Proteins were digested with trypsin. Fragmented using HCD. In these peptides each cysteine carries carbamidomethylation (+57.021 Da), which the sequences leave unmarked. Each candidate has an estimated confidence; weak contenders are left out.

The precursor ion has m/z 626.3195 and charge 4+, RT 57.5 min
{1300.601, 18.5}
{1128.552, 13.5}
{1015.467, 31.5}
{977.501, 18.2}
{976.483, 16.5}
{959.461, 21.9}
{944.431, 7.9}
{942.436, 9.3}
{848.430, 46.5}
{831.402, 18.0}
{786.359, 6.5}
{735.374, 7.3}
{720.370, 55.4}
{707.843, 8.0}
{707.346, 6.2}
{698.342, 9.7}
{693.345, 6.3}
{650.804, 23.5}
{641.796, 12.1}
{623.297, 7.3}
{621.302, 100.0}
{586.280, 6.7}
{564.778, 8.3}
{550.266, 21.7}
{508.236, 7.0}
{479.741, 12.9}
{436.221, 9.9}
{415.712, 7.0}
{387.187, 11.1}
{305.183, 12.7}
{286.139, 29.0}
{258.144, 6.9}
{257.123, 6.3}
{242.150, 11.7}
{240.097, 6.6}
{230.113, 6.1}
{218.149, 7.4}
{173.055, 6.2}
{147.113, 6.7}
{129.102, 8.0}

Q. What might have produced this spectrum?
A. DGLTQADKDALDGLLQQVANMSAK
Assignment confidence: 0.99
Also possible: none close

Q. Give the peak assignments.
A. 147.113 is y1, 218.149 is y2, 305.183 is y3, 436.221 is y4, 550.266 is y5, 621.302 is y6, 720.370 is y7, 848.430 is y8, 976.483 is y9, 173.055 is b2, 286.139 is b3, 387.187 is b4, 586.280 is b6, 944.431 is b9, 1015.467 is b10, 508.236 is b10^2+, 1128.552 is b11, 564.778 is b11^2+, 1300.601 is b13, 650.804 is b13^2+, 707.346 is b14^2+, 129.102 is y1-18, 831.402 is y8-17, 415.712 is y8-18^2+, 959.461 is y9-17, 479.741 is y9-18^2+, 641.796 is b13-18^2+, 698.342 is b14-18^2+, 258.144 is a3, 230.113 is int TQ, 242.150 is int LQ, 257.123 is int QQ, 707.843 is b14^2+ M+1

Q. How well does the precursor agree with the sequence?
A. Calc. m/z 626.3181, error +2.3 ppm.

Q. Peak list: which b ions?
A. b2, b3, b4, b6, b9, b10, b11, b13 and b14.

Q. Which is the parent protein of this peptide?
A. RNA polymerase II elongation factor ELL (ELL, P55199), residues 232 to 255.

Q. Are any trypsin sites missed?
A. 1 left uncut: after K8.